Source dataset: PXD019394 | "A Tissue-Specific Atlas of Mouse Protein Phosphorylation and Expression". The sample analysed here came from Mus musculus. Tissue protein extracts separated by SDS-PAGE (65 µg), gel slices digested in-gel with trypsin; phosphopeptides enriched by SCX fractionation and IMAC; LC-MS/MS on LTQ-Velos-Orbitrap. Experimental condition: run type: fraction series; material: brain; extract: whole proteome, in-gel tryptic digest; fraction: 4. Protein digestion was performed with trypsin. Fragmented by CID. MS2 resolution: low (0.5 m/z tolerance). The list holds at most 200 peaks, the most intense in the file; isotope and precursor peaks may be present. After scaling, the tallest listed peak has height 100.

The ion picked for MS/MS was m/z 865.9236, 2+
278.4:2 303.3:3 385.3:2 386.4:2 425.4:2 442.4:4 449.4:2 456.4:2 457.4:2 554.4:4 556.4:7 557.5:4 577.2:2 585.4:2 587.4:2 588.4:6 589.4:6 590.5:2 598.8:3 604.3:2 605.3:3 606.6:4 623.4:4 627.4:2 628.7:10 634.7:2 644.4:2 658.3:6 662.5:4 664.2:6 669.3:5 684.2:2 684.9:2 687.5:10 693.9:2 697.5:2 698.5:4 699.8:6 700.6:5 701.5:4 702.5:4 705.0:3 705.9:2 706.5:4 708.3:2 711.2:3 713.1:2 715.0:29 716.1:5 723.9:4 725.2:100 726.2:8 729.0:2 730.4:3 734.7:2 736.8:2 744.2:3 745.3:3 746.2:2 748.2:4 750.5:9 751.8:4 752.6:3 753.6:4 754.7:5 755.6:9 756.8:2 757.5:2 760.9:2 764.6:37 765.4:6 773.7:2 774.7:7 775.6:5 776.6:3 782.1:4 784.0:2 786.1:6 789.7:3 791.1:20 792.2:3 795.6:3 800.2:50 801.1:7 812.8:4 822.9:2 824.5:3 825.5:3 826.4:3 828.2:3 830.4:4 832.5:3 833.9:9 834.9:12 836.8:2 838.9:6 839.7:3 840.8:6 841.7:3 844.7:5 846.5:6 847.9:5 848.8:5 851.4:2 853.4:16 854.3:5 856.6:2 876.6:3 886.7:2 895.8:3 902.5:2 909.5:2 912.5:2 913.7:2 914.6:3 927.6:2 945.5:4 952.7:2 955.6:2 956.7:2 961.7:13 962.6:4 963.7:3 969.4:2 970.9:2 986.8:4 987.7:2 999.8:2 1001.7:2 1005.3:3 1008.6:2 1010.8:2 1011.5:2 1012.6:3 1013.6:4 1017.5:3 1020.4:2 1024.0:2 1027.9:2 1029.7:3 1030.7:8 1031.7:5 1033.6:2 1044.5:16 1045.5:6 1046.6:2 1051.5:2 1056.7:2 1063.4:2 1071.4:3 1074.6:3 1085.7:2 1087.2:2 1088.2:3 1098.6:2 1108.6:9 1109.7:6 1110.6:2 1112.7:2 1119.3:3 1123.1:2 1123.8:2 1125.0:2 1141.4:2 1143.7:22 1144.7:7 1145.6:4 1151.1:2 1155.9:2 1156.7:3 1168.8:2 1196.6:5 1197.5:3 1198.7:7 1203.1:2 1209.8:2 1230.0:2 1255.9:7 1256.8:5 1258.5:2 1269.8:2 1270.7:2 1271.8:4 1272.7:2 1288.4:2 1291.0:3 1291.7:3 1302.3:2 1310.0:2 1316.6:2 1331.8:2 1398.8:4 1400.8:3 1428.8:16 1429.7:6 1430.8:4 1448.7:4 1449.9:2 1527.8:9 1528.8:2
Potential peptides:
1. HFDPFTEGIVDGIVAN (prob. 0.75)
Measured neutral mass: 1729.833 Da
Assigned peaks: 800.2 = b15++, 764.6 = b14++, 715.0 = b13++, 1143.7 = b10, 791.1 = b15-H2O++, 1044.5 = b9, 1428.8 = b13, 687.5 = y7, 755.6 = b14-H2O++, 1527.8 = b14, 1144.7 = b10 isotope, 1045.5 = b9 isotope, 846.5 = a7, 588.4 = y6, 303.3 = y3, 745.3 = b6, 644.4 = b5, 1331.8 = y13, 746.2 = b6 isotope, 1528.8 = b14 isotope